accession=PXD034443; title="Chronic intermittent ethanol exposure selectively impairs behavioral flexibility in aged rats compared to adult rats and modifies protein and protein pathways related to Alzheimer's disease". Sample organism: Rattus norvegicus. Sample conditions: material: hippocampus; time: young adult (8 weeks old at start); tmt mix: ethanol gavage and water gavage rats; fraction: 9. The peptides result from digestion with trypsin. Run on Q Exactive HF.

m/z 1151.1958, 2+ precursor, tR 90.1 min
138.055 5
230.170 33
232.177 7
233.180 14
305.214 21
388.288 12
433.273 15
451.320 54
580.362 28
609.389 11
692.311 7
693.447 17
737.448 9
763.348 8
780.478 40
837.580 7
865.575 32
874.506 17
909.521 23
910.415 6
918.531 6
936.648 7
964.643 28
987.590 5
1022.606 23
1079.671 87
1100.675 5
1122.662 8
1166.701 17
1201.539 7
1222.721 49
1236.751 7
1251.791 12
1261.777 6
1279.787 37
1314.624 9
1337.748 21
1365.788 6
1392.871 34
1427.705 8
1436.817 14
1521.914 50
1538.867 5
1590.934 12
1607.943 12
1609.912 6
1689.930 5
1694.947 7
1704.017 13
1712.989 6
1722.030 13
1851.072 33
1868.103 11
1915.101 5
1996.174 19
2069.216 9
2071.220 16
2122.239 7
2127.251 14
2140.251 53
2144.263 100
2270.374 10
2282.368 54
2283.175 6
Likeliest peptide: [TMTpro]-QK[TMTpro]VDSLLESLEK[TMTpro], probability 0.99
Elemental formula: C84[13C]21H180N18[15N]6O31 | Calculated mass: 2300.3773 Da | Precursor error: -0.1 ppm | Intensity explained: 56% | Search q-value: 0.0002 | Measured neutral mass: 2300.377 Da | Order taken from the database: none
Peak identities:
intact tag: 305.214
b1+: 433.273
y1+: 451.320
y2+: 580.362
y3+: 693.447
y4+: 780.478
a2+: 837.580
b2+: 865.575
y5+: 909.521
a3+: 936.648
b3+: 964.643
y6+: 1022.606
b4+: 1079.671
b5+: 1166.701
y8+: 1222.721
a6+: 1251.791
b6-H2O+: 1261.777
b6+: 1279.787
y9+: 1337.748
b7+: 1392.871
y10+: 1436.817
b8+: 1521.914
b9-H2O+: 1590.934
b10-H2O+: 1704.017
b10+: 1722.030
b11+: 1851.072